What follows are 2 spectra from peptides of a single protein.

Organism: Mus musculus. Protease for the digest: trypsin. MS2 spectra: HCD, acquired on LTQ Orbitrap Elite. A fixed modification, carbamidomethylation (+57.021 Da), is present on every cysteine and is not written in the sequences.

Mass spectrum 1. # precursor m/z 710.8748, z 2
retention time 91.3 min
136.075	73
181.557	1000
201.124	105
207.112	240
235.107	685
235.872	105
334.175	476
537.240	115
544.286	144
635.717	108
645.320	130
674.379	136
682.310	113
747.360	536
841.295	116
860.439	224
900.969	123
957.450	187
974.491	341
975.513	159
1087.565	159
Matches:
- SFVLNLGKDSNNL - 0.99
Ion assignments:
136.075	73 [n/a]
181.557	1000 [n/a]
201.124	105 [n/a]
207.112	240 [a2]
235.107	685 [b2]
235.872	105 [n/a]
334.175	476 [b3]
537.240	115 [n/a]
544.286	144 [y10++]
635.717	108 [n/a]
645.320	130 [b12++]
674.379	136 [b6]
682.310	113 [n/a]
747.360	536 [y7]
841.295	116 [n/a]
860.439	224 [y8]
900.969	123 [n/a]
957.450	187 [y9-NH3]
974.491	341 [y9]
975.513	159 [n/a]
1087.565	159 [y10]

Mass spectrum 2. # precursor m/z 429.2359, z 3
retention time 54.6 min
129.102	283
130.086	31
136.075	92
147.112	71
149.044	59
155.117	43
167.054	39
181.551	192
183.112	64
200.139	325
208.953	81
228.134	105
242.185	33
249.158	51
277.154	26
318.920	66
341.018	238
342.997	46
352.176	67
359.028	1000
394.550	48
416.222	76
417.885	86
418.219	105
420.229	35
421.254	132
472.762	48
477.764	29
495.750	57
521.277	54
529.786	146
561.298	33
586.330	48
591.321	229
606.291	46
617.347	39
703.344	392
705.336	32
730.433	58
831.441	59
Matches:
- NLNLKPGECLK - 0.99
Ion assignments:
129.102	283 [y1-H2O]
130.086	31 [y1-NH3]
136.075	92 [n/a]
147.112	71 [y1]
149.044	59 [n/a]
155.117	43 [n/a]
167.054	39 [n/a]
181.551	192 [n/a]
183.112	64 [n/a]
200.139	325 [a2]
208.953	81 [n/a]
228.134	105 [b2]
242.185	33 [y2-H2O]
249.158	51 [n/a]
277.154	26 [n/a]
318.920	66 [n/a]
341.018	238 [n/a]
342.997	46 [n/a]
352.176	67 [y6++]
359.028	1000 [n/a]
394.550	48 [n/a]
416.222	76 [y7++]
417.885	86 [n/a]
418.219	105 [n/a]
420.229	35 [y3]
421.254	132 [n/a]
472.762	48 [y8++]
477.764	29 [n/a]
495.750	57 [n/a]
521.277	54 [y9-NH3++]
529.786	146 [y9++]
561.298	33 [b10-H2O++]
586.330	48 [y10++]
591.321	229 [n/a]
606.291	46 [y5]
617.347	39 [n/a]
703.344	392 [y6]
705.336	32 [n/a]
730.433	58 [n/a]
831.441	59 [y7]

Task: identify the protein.
Galectin-1 (Lgals1, P16045).

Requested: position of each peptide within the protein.
NLNLKPGECLK (9-19), SFVLNLGKDSNNL (30-42).

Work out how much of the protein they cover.
Residues covered: 24; residues in the protein: 135; coverage: 18%.